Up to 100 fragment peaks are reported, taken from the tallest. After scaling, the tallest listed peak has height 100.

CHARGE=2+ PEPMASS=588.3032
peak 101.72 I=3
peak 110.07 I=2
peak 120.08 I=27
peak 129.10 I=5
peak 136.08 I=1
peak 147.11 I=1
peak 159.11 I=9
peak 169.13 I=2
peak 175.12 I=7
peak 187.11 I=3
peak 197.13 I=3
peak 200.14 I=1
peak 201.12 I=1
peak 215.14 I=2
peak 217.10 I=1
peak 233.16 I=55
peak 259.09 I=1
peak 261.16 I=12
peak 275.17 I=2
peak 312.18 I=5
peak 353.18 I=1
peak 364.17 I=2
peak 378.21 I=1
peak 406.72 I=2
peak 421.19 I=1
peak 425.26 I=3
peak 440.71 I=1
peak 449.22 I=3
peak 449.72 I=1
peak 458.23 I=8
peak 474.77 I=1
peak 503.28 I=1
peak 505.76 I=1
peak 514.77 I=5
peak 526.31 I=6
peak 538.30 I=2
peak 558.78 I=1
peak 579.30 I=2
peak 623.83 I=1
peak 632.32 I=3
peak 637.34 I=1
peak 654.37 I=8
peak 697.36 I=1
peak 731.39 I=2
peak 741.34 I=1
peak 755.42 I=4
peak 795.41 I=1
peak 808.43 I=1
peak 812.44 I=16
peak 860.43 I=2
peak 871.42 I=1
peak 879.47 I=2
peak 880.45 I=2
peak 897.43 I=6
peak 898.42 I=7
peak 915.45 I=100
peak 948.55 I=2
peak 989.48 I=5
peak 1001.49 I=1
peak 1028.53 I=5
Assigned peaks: 175.12 y1 +R | 312.18 y2 +H | 425.26 y3 +L | 526.31 y4 +T | 654.37 y5 +Q | 755.42 y6 +T | 378.21 y6^2 | 812.44 y7 +G | 406.72 y7^2 | 915.45 y8 +C | 458.23 y8^2 | 1028.53 y9 +I | 514.77 y9^2 | 261.16 b2 +FI | 364.17 b3 +C | 421.19 b4 +G | 1001.49 b9 | 637.34 y5-NH3 | 795.41 y7-NH3 | 897.43 y8-H2O | 898.42 y8-NH3 | 449.22 y8-H2O^2 | 449.72 y8-NH3^2 | 505.76 y9-H2O^2 | 233.16 a2 | 579.30 p-H2O^2 | 197.13 int(TL-H2O) | 215.14 int(TL) | 217.10 int(IC) | 110.07 imm. H | 120.08 imm. F
Interpretation: FICGTQTLHR 99%
Calculated mass: 1174.5917 Da
Precursor error: +0.1 ppm
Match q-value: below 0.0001
Species: Akkermansia muciniphila
Stretches of unproven order: none
Further peaks fit a co-eluting peptide: SVEEVEEVAGK (2+, m/z 588.29): 147.11 y1 | 187.11 b2 | 275.17 y3 | 632.32 y6 | 731.39 y7 | 860.43 y8 | 989.48 y9

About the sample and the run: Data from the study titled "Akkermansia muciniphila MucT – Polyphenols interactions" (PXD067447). Sample species: Akkermansia muciniphila ATCC BAA-835. Proteins were proteolysed with trypsin. Note that the data were acquired on Orbitrap Exploris 480 with HCD fragmentation.